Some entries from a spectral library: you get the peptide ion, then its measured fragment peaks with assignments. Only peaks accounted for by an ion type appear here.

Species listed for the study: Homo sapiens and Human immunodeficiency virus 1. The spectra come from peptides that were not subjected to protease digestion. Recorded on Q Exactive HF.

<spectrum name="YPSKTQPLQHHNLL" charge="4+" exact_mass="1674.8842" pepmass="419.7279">
<ions>
<ion mz="132.102" intensity="12" label="y(1)"/>
<ion mz="136.076" intensity="100" label="imm Y"/>
<ion mz="230.114" intensity="3" label="b(4)-NH3^2"/>
<ion mz="233.129" intensity="5" label="a(2)"/>
<ion mz="240.134" intensity="4" label="y(4)-NH3^2"/>
<ion mz="245.186" intensity="3" label="y(2)"/>
<ion mz="261.124" intensity="3" label="b(2)"/>
<ion mz="313.187" intensity="4" label="int. PSK"/>
<ion mz="496.288" intensity="4" label="y(4)"/>
<ion mz="517.227" intensity="3" label="int. QHHN"/>
<ion mz="542.293" intensity="6" label="int. PSKTQ"/>
<ion mz="613.321" intensity="3" label="int. PLQHH"/>
<ion mz="633.347" intensity="3" label="y(5)"/>
<ion mz="727.364" intensity="16" label="int. PLQHHN"/>
<ion mz="744.382" intensity="3" label="y(6)-NH3"/>
<ion mz="971.543" intensity="7" label="y(8)"/>
<ion mz="1180.612" intensity="5" label="b(10)"/>
<ion mz="1289.675" intensity="4" label="a(11)"/>
<ion mz="1317.668" intensity="6" label="b(11)"/>
<ion mz="1398.740" intensity="3" label="y(12)-NH3"/>
<ion mz="1415.776" intensity="6" label="y(12)"/>
<ion mz="1431.713" intensity="18" label="b(12)"/>
<ion mz="1512.829" intensity="7" label="y(13)"/>
</ions>
</spectrum>
Est. probability: 99%

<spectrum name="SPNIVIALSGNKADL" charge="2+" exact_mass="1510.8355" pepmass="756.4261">
<ions>
<ion mz="132.102" intensity="10" label="y(1)"/>
<ion mz="157.097" intensity="11" label="a(2)"/>
<ion mz="185.092" intensity="21" label="b(2)"/>
<ion mz="200.139" intensity="14" label="int. KA"/>
<ion mz="212.103" intensity="20" label="int. PN"/>
<ion mz="228.134" intensity="16" label="int. NI"/>
<ion mz="247.129" intensity="10" label="y(2)"/>
<ion mz="281.125" intensity="6" label="b(3)-H2O"/>
<ion mz="282.108" intensity="7" label="b(3)-NH3"/>
<ion mz="299.135" intensity="46" label="b(3)"/>
<ion mz="315.166" intensity="7" label="int. KAD"/>
<ion mz="325.187" intensity="29" label="int. PNI"/>
<ion mz="327.203" intensity="7" label="int. NIV"/>
<ion mz="384.224" intensity="56" label="a(4)"/>
<ion mz="394.208" intensity="8" label="b(4)-H2O"/>
<ion mz="395.192" intensity="9" label="b(4)-NH3"/>
<ion mz="412.219" intensity="81" label="b(4)"/>
<ion mz="424.255" intensity="14" label="int. PNIV"/>
<ion mz="446.261" intensity="10" label="y(4)"/>
<ion mz="483.292" intensity="15" label="a(5)"/>
<ion mz="493.277" intensity="10" label="b(5)-H2O"/>
<ion mz="494.261" intensity="11" label="b(5)-NH3"/>
<ion mz="511.288" intensity="55" label="b(5)"/>
<ion mz="596.378" intensity="7" label="a(6)"/>
<ion mz="617.325" intensity="26" label="y(6)"/>
<ion mz="624.370" intensity="13" label="b(6)"/>
<ion mz="686.345" intensity="8" label="y(7)-H2O"/>
<ion mz="695.408" intensity="19" label="b(7)"/>
<ion mz="704.357" intensity="45" label="y(7)"/>
<ion mz="808.492" intensity="8" label="b(8)"/>
<ion mz="817.440" intensity="51" label="y(8)"/>
<ion mz="870.466" intensity="18" label="y(9)-H2O"/>
<ion mz="888.477" intensity="73" label="y(9)"/>
<ion mz="1001.561" intensity="100" label="y(10)"/>
<ion mz="1082.612" intensity="12" label="y(11)-H2O"/>
<ion mz="1100.629" intensity="75" label="y(11)"/>
<ion mz="1213.714" intensity="7" label="y(12)"/>
</ions>
</spectrum>
Est. probability: 99%

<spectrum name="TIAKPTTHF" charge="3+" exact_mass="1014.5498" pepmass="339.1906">
<ions>
<ion mz="74.060" intensity="29" label="a(1)"/>
<ion mz="84.081" intensity="12" label="imm K-NH3"/>
<ion mz="86.097" intensity="28" label="imm L/I"/>
<ion mz="110.071" intensity="10" label="imm H"/>
<ion mz="120.081" intensity="12" label="imm F"/>
<ion mz="157.134" intensity="4" label="int. IA-CO"/>
<ion mz="166.086" intensity="7" label="y(1)"/>
<ion mz="185.129" intensity="3" label="int. IA"/>
<ion mz="187.144" intensity="100" label="a(2)"/>
<ion mz="197.129" intensity="1" label="b(2)-H2O"/>
<ion mz="200.139" intensity="24" label="int. AK"/>
<ion mz="215.139" intensity="6" label="b(2)"/>
<ion mz="239.114" intensity="4" label="int. TH"/>
<ion mz="285.135" intensity="2" label="y(2)-H2O"/>
<ion mz="303.145" intensity="14" label="y(2)"/>
<ion mz="386.182" intensity="2" label="y(3)-H2O"/>
<ion mz="404.193" intensity="8" label="y(3)"/>
<ion mz="437.214" intensity="10" label="int. PTTH"/>
<ion mz="487.230" intensity="2" label="y(4)-H2O"/>
<ion mz="505.241" intensity="4" label="y(4)"/>
<ion mz="584.282" intensity="9" label="y(5)-H2O"/>
<ion mz="602.293" intensity="89" label="y(5)"/>
<ion mz="730.388" intensity="10" label="y(6)"/>
<ion mz="801.425" intensity="8" label="y(7)"/>
<ion mz="914.508" intensity="6" label="y(8)"/>
</ions>
</spectrum>
Est. probability: 99%

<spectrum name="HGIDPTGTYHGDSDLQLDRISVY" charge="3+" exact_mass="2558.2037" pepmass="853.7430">
<ions>
<ion mz="182.081" intensity="1" label="y(1)"/>
<ion mz="195.088" intensity="7" label="b(2)"/>
<ion mz="290.161" intensity="2" label="b(3)-H2O"/>
<ion mz="308.172" intensity="4" label="b(3)"/>
<ion mz="423.199" intensity="16" label="b(4)"/>
<ion mz="637.367" intensity="4" label="y(5)"/>
<ion mz="657.299" intensity="1" label="int. PTGTYH"/>
<ion mz="752.394" intensity="3" label="y(6)"/>
<ion mz="779.369" intensity="2" label="b(8)"/>
<ion mz="847.875" intensity="2" label="b(16)^2"/>
<ion mz="865.479" intensity="5" label="y(7)"/>
<ion mz="914.437" intensity="1" label="a(9)"/>
<ion mz="924.422" intensity="3" label="b(9)-H2O"/>
<ion mz="942.432" intensity="8" label="b(9)"/>
<ion mz="993.537" intensity="5" label="y(8)"/>
<ion mz="1051.496" intensity="2" label="a(10)"/>
<ion mz="1079.491" intensity="5" label="b(10)"/>
<ion mz="1106.621" intensity="8" label="y(9)"/>
<ion mz="1136.512" intensity="2" label="b(11)"/>
<ion mz="1221.649" intensity="2" label="y(10)"/>
<ion mz="1251.538" intensity="4" label="b(12)"/>
<ion mz="1308.682" intensity="6" label="y(11)"/>
<ion mz="1338.571" intensity="1" label="b(13)"/>
<ion mz="1423.708" intensity="3" label="y(12)"/>
<ion mz="1435.589" intensity="1" label="b(14)-H2O"/>
<ion mz="1453.599" intensity="9" label="b(14)"/>
<ion mz="1480.729" intensity="14" label="y(13)"/>
<ion mz="1538.688" intensity="1" label="a(15)"/>
<ion mz="1566.680" intensity="3" label="b(15)"/>
<ion mz="1617.790" intensity="10" label="y(14)"/>
<ion mz="1780.855" intensity="2" label="y(15)"/>
<ion mz="1807.826" intensity="1" label="b(17)"/>
<ion mz="1922.852" intensity="3" label="b(18)"/>
<ion mz="2039.972" intensity="2" label="y(18)"/>
<ion mz="2078.955" intensity="5" label="b(19)"/>
<ion mz="2119.009" intensity="5" label="y(19)-H2O"/>
<ion mz="2137.021" intensity="41" label="y(19)"/>
<ion mz="2192.039" intensity="6" label="b(20)"/>
<ion mz="2234.034" intensity="2" label="y(20)-H2O"/>
<ion mz="2252.049" intensity="9" label="y(20)"/>
<ion mz="2261.059" intensity="9" label="b(21)-H2O"/>
<ion mz="2279.070" intensity="14" label="b(21)"/>
<ion mz="2360.124" intensity="14" label="b(22)-H2O"/>
<ion mz="2365.133" intensity="7" label="y(21)"/>
<ion mz="2378.138" intensity="11" label="b(22)"/>
<ion mz="2404.143" intensity="2" label="y(22)-H2O"/>
<ion mz="2422.154" intensity="17" label="y(22)"/>
<ion mz="2559.213" intensity="100" label="precursor"/>
</ions>
</spectrum>
Est. probability: 99%

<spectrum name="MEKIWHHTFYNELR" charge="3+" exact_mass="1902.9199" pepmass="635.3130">
<ions>
<ion mz="136.076" intensity="75" label="imm Y"/>
<ion mz="233.096" intensity="32" label="a(2)"/>
<ion mz="288.203" intensity="43" label="y(2)"/>
<ion mz="694.352" intensity="30" label="y(5)"/>
<ion mz="825.407" intensity="21" label="b(6)"/>
<ion mz="841.422" intensity="59" label="y(6)"/>
<ion mz="942.470" intensity="78" label="y(7)"/>
<ion mz="1061.519" intensity="68" label="y(8)-H2O"/>
<ion mz="1079.530" intensity="96" label="y(8)"/>
<ion mz="1216.589" intensity="52" label="y(9)"/>
<ion mz="1384.655" intensity="27" label="y(10)-H2O"/>
<ion mz="1402.666" intensity="51" label="y(10)"/>
<ion mz="1497.740" intensity="23" label="y(11)-H2O"/>
<ion mz="1515.752" intensity="56" label="y(11)"/>
<ion mz="1625.837" intensity="22" label="y(12)-H2O"/>
<ion mz="1643.847" intensity="100" label="y(12)"/>
<ion mz="1754.877" intensity="35" label="y(13)-H2O"/>
<ion mz="1772.890" intensity="51" label="y(13)"/>
</ions>
</spectrum>
Est. probability: 99%

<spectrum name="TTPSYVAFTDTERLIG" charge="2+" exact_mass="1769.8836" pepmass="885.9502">
<ions>
<ion mz="136.075" intensity="9" label="imm Y"/>
<ion mz="175.108" intensity="8" label="a(2)"/>
<ion mz="185.092" intensity="11" label="b(2)-H2O"/>
<ion mz="203.103" intensity="9" label="b(2)"/>
<ion mz="263.139" intensity="2" label="int. YV"/>
<ion mz="330.145" intensity="18" label="int. PSY-H2O"/>
<ion mz="348.156" intensity="23" label="int. PSY"/>
<ion mz="369.178" intensity="2" label="b(4)-H2O"/>
<ion mz="419.229" intensity="15" label="int. VAFT"/>
<ion mz="447.224" intensity="20" label="int. PSYV"/>
<ion mz="458.309" intensity="6" label="y(4)"/>
<ion mz="518.261" intensity="14" label="int. PSYVA"/>
<ion mz="532.240" intensity="5" label="b(5)-H2O"/>
<ion mz="587.351" intensity="3" label="y(5)"/>
<ion mz="631.309" intensity="7" label="b(6)-H2O"/>
<ion mz="649.319" intensity="3" label="b(6)"/>
<ion mz="665.330" intensity="6" label="int. PSYVAF"/>
<ion mz="688.399" intensity="13" label="y(6)"/>
<ion mz="702.347" intensity="5" label="b(7)-H2O"/>
<ion mz="803.425" intensity="17" label="y(7)"/>
<ion mz="849.413" intensity="2" label="b(8)-H2O"/>
<ion mz="904.474" intensity="39" label="y(8)"/>
<ion mz="1033.532" intensity="4" label="y(9)-H2O"/>
<ion mz="1051.542" intensity="61" label="y(9)"/>
<ion mz="1104.571" intensity="3" label="y(10)-H2O"/>
<ion mz="1122.580" intensity="100" label="y(10)"/>
<ion mz="1221.649" intensity="42" label="y(11)"/>
<ion mz="1384.713" intensity="16" label="y(12)"/>
<ion mz="1471.743" intensity="12" label="y(13)"/>
<ion mz="1550.787" intensity="4" label="y(14)-H2O"/>
<ion mz="1568.798" intensity="49" label="y(14)"/>
<ion mz="1582.780" intensity="2" label="b(14)"/>
</ions>
</spectrum>
Est. probability: 99%